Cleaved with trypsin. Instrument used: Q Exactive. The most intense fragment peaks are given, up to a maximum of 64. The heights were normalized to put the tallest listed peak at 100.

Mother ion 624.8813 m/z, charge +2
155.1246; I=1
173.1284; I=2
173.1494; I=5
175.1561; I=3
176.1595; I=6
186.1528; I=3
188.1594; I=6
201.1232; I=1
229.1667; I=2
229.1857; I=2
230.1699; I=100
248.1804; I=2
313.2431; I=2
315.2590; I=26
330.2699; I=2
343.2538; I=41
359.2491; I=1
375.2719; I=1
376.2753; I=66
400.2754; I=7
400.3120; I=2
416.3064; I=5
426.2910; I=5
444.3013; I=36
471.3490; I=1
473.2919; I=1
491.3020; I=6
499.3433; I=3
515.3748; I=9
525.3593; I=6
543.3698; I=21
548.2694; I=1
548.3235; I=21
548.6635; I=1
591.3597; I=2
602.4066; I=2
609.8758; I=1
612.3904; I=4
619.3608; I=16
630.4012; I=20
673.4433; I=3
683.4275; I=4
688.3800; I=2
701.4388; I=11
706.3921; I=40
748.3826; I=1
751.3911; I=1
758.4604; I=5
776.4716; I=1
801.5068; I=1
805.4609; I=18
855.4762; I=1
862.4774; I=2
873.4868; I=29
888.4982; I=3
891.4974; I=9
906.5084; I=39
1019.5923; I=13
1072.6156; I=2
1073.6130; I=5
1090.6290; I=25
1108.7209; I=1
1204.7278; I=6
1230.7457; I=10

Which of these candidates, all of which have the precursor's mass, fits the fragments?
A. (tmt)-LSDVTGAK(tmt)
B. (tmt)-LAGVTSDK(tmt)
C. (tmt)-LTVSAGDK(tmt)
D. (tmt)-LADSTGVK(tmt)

(tmt)-LTVSAGDK(tmt) (C).

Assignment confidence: 99%
Fragment annotation:
y1: 376.28
y2: 491.30
y3: 548.32
y4: 619.36
y5: 706.39
y6: 805.46
y7: 906.51
b1: 343.25
b2: 444.30
b3: 543.37
b4: 630.40
b5: 701.44
b6: 758.46
b7: 873.49
y1-NH3: 359.25
y2-H2O: 473.29
y5-H2O: 688.38
y7-H2O: 888.50
b2-H2O: 426.29
b3-H2O: 525.36
b4-H2O: 612.39
b5-H2O: 683.43
b7-H2O: 855.48
a1: 315.26
a2: 416.31
a3: 515.37
a4: 602.41
a5: 673.44
internal-TV-CO: 173.13
internal-TV: 201.12
intact tag: 230.17